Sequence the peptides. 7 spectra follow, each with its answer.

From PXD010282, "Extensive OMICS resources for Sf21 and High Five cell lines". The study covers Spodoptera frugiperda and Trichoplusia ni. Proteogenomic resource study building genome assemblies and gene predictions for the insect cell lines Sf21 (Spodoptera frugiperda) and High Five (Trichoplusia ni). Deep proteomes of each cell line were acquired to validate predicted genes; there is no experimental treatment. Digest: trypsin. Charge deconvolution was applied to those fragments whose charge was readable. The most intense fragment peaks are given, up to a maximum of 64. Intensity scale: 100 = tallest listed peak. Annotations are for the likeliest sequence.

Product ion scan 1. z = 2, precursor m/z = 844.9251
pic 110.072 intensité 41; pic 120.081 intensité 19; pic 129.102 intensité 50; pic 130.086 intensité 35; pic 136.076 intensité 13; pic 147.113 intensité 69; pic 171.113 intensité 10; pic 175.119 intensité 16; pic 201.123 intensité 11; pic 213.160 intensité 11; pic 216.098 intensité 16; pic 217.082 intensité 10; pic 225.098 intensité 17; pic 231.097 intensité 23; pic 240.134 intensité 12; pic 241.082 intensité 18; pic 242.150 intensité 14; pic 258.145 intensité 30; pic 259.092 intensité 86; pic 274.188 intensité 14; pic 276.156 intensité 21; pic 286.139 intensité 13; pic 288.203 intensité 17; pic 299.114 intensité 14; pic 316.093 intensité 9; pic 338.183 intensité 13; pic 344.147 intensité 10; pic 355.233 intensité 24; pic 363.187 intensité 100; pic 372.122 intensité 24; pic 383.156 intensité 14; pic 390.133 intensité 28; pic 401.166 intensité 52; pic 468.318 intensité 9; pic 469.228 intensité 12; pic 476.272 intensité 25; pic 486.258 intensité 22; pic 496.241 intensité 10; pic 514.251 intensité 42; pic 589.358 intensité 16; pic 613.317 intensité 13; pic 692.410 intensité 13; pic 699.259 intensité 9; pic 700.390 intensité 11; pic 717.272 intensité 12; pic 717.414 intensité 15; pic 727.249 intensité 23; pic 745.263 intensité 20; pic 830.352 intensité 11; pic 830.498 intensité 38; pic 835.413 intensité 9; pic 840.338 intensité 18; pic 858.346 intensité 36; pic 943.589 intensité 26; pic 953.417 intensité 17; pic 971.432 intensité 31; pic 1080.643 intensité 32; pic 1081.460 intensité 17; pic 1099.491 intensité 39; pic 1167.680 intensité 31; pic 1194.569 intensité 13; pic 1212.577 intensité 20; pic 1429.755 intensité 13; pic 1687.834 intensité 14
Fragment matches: 110.072 is imm H | 129.102 is y1-18 | 130.086 is y1-17 | 147.113 is y1 | 201.123 is internal IS | 217.082 is internal SE | 225.098 is internal SH | 231.097 is a2 | 241.082 is b2-18 | 242.150 is internal IQ | 258.145 is y2-18 | 259.092 is b2 | 276.156 is y2 | 338.183 is internal SHL | 355.233 is internal LIQ | 363.187 is y3 | 372.122 is b3-18 | 390.133 is b3 | 468.318 is internal LIQL | 476.272 is y4 | 589.358 is y5 | 700.390 is y6-17 | 717.272 is a6 | 717.414 is y6 | 727.249 is b6-18 | 745.263 is b6 | 830.352 is a7 | 830.498 is y7 | 835.413 is parent-18^2+ | 840.338 is b7-18 | 858.346 is b7 | 943.589 is y8 | 953.417 is b8-18 | 971.432 is b8 | 1080.643 is y9 | 1099.491 is b9 | 1167.680 is y10 | 1194.569 is b10-18 | 1212.577 is b10 | 1429.755 is y12 | 1687.834 is parent
Top hit: EEMMSHLIQLISEK isolated at M+1 0.99

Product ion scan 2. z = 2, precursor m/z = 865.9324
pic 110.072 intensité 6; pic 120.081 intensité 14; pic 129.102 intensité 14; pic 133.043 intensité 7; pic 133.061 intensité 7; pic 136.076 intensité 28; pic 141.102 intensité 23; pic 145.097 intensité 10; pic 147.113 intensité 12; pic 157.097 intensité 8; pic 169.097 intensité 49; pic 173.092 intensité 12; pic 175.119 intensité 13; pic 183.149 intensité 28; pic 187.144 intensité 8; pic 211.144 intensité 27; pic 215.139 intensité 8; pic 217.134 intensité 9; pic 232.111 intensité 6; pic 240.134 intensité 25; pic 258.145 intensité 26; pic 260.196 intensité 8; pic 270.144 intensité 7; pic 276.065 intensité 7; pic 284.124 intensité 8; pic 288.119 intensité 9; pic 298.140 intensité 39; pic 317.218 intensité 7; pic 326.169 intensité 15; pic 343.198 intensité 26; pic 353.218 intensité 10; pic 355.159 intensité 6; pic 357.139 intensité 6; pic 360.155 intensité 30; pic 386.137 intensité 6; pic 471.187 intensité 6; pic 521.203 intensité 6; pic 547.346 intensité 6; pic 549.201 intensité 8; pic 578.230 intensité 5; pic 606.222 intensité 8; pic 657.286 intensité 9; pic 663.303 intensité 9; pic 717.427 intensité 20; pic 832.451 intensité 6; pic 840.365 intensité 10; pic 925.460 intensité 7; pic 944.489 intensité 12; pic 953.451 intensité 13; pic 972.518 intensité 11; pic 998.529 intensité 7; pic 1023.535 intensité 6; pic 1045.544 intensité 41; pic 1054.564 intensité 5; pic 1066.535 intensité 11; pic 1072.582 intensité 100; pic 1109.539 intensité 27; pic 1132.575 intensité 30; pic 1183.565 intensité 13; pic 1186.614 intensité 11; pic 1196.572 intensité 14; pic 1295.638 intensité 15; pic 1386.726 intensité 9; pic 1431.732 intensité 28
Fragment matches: 120.081 is imm F | 129.102 is a2 | 136.076 is imm Y | 157.097 is b2 | 175.119 is y1 | 240.134 is b3-18 | 258.145 is b3 | 353.218 is b4-18 | 925.460 is y9 | 1045.544 is y11-64 | 1109.539 is y11 | 1132.575 is y12-64 | 1196.572 is y12 | 1295.638 is y13-64
Top hit: GVTLYSPSAGFM[Oxidation]GSLAR isolated at M+1 0.85

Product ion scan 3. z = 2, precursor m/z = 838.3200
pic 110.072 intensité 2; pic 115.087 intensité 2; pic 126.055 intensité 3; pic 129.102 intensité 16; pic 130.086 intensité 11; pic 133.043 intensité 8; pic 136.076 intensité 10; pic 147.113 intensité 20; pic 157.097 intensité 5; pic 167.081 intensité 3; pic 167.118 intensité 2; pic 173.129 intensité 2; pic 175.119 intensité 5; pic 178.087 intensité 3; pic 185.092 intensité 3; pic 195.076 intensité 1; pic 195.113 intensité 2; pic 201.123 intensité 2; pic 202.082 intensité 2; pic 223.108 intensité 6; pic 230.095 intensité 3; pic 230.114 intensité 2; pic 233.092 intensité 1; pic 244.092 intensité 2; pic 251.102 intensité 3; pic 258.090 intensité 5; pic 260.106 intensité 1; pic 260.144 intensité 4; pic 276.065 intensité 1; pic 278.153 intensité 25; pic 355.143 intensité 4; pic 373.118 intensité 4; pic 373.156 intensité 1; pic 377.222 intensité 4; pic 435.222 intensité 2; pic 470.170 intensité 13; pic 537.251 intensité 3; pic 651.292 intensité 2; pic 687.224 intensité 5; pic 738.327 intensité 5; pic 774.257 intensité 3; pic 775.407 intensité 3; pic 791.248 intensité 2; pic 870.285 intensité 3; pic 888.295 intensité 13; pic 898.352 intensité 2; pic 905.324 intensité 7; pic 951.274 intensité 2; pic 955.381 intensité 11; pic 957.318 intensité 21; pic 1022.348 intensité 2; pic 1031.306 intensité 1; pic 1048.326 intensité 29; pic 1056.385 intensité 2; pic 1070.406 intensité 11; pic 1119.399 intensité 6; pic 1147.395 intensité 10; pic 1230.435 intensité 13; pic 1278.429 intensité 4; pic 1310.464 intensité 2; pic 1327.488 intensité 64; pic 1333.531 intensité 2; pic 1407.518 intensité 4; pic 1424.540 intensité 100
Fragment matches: 129.102 is y1-18 | 130.086 is y1-17 | 133.043 is imm C(cam) | 136.076 is imm Y | 147.113 is y1 | 157.097 is internal SP-28 | 167.081 is internal SP-18 | 167.118 is internal PP-28 | 185.092 is internal SP | 195.113 is internal PP | 202.082 is internal SN | 223.108 is a2 | 230.095 is internal PC[Carbamidomethyl]-28 | 233.092 is b2-18 | 251.102 is b2 | 258.090 is internal PC[Carbamidomethyl] | 260.106 is internal C[Carbamidomethyl]V | 260.144 is y2-18 | 276.065 is internal C[Carbamidomethyl]D | 278.153 is y2 | 355.143 is internal PPC[Carbamidomethyl] | 373.118 is internal PC[Carbamidomethyl]D | 377.222 is y3 | 470.170 is internal PPC[Carbamidomethyl]D | 537.251 is y4 | 651.292 is y5 | 687.224 is internal PPC[Carbamidomethyl]DGC[Carbamidomethyl] | 738.327 is y6 | 898.352 is y7 | 955.381 is y8 | 1070.406 is y9 | 1230.435 is y10 | 1310.464 is y11-17 | 1327.488 is y11 | 1407.518 is y12-17 | 1424.540 is y12
Top hit: YSPPC[Carbamidomethyl]DGC[Carbamidomethyl]SNC[Carbamidomethyl]VMK isolated at M+1 0.99

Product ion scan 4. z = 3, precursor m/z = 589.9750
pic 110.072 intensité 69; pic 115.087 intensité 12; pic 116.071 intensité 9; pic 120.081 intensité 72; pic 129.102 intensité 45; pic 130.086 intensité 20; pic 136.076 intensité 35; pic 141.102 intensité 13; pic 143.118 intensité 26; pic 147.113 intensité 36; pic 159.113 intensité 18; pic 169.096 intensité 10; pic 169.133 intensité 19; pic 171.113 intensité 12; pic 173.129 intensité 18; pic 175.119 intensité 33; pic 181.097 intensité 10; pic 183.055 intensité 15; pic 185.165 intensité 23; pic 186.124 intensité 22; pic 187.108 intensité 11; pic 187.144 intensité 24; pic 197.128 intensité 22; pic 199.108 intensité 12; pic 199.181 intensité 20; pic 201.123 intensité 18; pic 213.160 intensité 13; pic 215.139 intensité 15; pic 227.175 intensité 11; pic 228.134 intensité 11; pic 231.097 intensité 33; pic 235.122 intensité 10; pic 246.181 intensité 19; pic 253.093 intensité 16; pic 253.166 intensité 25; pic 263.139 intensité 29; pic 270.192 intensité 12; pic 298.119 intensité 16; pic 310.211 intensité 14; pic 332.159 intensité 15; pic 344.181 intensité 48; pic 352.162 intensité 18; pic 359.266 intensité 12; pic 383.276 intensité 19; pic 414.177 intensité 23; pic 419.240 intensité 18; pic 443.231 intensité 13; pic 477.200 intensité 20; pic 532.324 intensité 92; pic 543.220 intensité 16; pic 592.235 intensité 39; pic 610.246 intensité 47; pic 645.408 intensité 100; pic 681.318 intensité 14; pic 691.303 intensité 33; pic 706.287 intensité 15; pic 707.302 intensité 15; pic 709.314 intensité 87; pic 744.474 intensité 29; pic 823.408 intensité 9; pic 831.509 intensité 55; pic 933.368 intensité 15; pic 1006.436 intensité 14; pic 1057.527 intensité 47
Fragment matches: 110.072 is imm H | 120.081 is imm F | 159.113 is internal SV-28 | 169.096 is internal SV-18 | 169.133 is internal VP-28 | 185.165 is internal VI-28 | 187.108 is internal SV | 197.128 is internal VP | 199.181 is internal II-28 | 213.160 is internal VI | 227.175 is internal II | 231.097 is a2 | 253.093 is internal HD | 263.139 is y2 | 270.192 is internal IR | 352.162 is internal VHD | 383.276 is internal IIR | 419.240 is y3 | 532.324 is y4 | 592.235 is b5-18 | 610.246 is b5 | 645.408 is y5 | 681.318 is a6 | 691.303 is b6-18 | 709.314 is b6 | 744.474 is y6 | 831.509 is y7 | 1006.436 is b9-18
Top hit: EEVHDVPMSVIIRPF 0.99
Precursor mass error: +0.4 ppm

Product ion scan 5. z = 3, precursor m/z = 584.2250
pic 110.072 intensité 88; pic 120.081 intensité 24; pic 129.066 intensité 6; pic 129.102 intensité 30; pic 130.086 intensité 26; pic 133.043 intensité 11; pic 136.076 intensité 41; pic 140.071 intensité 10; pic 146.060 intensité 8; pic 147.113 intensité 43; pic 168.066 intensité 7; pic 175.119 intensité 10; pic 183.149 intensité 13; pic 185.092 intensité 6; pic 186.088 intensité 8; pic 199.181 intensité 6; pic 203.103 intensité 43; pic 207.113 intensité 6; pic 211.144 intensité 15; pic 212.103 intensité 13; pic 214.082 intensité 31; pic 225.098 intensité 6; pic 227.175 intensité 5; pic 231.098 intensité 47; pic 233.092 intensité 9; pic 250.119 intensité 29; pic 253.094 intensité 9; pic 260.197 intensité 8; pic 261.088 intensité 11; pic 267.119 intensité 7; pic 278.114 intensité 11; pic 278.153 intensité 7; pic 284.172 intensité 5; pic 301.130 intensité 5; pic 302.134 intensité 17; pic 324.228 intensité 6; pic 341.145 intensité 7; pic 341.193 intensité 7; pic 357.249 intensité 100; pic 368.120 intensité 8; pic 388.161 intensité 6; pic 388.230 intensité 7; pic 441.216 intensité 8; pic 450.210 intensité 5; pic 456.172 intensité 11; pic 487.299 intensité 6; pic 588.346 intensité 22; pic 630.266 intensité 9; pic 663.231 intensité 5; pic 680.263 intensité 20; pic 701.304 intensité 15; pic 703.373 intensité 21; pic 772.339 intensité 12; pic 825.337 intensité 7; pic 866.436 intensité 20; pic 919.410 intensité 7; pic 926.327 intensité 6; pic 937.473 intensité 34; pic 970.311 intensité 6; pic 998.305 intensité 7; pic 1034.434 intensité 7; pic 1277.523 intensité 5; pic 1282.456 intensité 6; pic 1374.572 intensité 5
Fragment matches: 110.072 is imm H | 129.102 is y1-18 | 130.086 is y1-17 | 133.043 is imm C(cam) | 136.076 is imm Y | 147.113 is y1 | 186.088 is a2 | 214.082 is b2 | 278.153 is y2 | 368.120 is internal HDD | 388.161 is internal SHY | 441.216 is y3 | 450.210 is b4 | 663.231 is b6-17 | 680.263 is b6 | 825.337 is y6 | 926.327 is b8
Top hit: [Formyl]-GQVHDDMDC[Carbamidomethyl]SHYMK 0.85
Precursor mass error: -0.8 ppm

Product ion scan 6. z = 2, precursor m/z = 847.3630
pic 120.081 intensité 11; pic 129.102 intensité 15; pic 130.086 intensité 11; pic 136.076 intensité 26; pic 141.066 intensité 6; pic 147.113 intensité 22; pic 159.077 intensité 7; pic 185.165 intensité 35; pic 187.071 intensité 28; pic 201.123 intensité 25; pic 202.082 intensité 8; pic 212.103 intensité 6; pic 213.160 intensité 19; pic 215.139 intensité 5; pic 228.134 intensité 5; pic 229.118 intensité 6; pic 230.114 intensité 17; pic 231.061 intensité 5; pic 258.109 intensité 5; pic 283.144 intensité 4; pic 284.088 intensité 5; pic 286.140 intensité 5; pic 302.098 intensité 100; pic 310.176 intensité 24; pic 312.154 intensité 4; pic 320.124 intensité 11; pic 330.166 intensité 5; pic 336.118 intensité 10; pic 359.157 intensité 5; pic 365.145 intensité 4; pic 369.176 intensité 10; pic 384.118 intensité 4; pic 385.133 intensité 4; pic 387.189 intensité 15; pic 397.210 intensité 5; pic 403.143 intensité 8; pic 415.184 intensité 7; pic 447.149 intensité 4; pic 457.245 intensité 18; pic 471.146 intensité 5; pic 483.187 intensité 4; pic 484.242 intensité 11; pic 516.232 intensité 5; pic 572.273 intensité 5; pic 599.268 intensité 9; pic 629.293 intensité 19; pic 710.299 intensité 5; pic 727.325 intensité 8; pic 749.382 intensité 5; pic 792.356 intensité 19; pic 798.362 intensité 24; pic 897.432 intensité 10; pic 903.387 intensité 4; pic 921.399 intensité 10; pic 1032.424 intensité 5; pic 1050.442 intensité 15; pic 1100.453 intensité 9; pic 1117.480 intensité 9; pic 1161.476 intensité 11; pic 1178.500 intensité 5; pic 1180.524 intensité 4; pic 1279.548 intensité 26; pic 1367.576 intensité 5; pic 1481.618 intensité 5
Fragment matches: 120.081 is imm F | 129.102 is y1-18 | 130.086 is y1-17 | 136.076 is imm Y | 147.113 is y1 | 159.077 is a2 | 187.071 is b2 | 201.123 is internal DI-28 | 212.103 is internal TQ-18 | 215.139 is internal IT | 229.118 is internal DI | 230.114 is internal TQ | 231.061 is internal DD | 258.109 is internal QE | 284.088 is b3-18 | 302.098 is b3 | 310.176 is y2 | 312.154 is internal DIT-18 | 320.124 is internal GDF | 330.166 is internal DIT | 336.118 is internal YGD | 359.157 is internal TQE | 387.189 is a4 | 415.184 is b4 | 457.245 is y3 | 483.187 is internal YGDF | 516.232 is b5 | 572.273 is y4 | 629.293 is y5 | 792.356 is y6 | 903.387 is y7-18 | 921.399 is y7 | 1032.424 is y8-18 | 1050.442 is y8 | 1161.476 is y9-17 | 1178.500 is y9 | 1279.548 is y10
Top hit: ADDITQEEYGDFYK 0.99
Precursor mass error: -2.4 ppm

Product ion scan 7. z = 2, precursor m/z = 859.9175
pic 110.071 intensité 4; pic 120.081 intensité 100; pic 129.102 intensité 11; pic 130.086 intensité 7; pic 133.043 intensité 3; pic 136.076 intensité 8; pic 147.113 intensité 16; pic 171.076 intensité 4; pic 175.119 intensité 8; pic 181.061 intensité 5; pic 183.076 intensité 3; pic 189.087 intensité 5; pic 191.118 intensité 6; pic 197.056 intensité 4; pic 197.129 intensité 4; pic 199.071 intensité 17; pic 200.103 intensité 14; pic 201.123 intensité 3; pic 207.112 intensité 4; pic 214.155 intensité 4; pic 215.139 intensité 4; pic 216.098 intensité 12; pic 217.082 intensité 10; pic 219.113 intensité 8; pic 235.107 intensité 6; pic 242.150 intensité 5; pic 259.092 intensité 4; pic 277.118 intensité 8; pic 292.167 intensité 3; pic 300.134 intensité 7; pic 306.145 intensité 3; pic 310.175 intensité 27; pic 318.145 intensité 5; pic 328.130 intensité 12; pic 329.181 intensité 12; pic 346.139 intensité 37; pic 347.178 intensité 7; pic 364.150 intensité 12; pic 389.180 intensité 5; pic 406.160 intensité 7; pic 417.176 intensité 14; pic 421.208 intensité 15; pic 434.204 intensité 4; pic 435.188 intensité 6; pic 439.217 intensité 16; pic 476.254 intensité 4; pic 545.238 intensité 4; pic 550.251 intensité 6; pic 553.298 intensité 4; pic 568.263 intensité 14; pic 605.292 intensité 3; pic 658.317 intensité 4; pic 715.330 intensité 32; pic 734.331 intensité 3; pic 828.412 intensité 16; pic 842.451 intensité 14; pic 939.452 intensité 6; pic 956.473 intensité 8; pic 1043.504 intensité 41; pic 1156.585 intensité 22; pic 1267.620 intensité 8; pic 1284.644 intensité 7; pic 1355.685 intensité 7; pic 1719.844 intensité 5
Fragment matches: 120.081 is imm F | 129.102 is y1-18 | 130.086 is y1-17 | 136.076 is imm Y | 147.113 is y1 | 189.087 is a2 | 191.118 is internal FA-28 | 199.071 is b2-18 | 200.103 is internal AQ | 201.123 is internal LS | 207.112 is internal SF-28 | 214.155 is internal QL-28 | 216.098 is internal SQ | 217.082 is b2 | 219.113 is internal FA | 235.107 is internal SF | 242.150 is internal QL | 259.092 is internal EE | 277.118 is internal FE | 292.167 is y2-18 | 306.145 is internal SFA | 310.175 is y2 | 329.181 is internal QLS | 346.139 is b3-18 | 364.150 is b3 | 406.160 is internal FEE | 417.176 is b4-18 | 421.208 is y3-18 | 434.204 is internal SFAQ | 435.188 is b4 | 439.217 is y3 | 545.238 is b5-18 | 550.251 is y4-18 | 568.263 is y4 | 658.317 is b6-18 | 715.330 is y5 | 828.412 is y6 | 939.452 is y7-17 | 956.473 is y7 | 1043.504 is y8 | 1156.585 is y9 | 1267.620 is y10-17 | 1284.644 is y10 | 1355.685 is y11
Top hit: ESFAQLSQIFEEYK 0.99
Precursor mass error: +0.3 ppm